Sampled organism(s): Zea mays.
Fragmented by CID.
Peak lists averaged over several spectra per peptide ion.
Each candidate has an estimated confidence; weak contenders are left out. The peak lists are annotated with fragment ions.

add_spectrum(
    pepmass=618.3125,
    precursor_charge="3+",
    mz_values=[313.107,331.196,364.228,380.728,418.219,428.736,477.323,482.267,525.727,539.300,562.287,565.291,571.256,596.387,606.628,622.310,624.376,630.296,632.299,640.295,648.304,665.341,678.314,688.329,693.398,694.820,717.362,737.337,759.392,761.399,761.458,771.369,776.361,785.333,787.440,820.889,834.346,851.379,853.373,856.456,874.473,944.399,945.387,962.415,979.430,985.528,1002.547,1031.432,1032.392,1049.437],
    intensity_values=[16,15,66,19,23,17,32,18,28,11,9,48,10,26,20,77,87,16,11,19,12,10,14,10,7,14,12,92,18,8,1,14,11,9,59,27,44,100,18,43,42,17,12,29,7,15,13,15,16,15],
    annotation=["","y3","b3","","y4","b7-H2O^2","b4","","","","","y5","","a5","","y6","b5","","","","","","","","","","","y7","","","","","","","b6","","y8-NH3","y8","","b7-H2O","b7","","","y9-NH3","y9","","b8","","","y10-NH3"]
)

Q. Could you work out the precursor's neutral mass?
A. Mass (neutral) 1851.916 Da, computed as (m/z − 1.00728) × 3.

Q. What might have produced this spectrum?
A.
#1 ILHLFYSQNDGFSSPK, almost certain

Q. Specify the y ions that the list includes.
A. y3, y4, y5, y6, y7, y8 and y9.

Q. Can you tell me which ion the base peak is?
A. The ion y8 gives the peak at m/z 851.379; it corresponds to the last 8 residues (NDGFSSPK), charge 1+.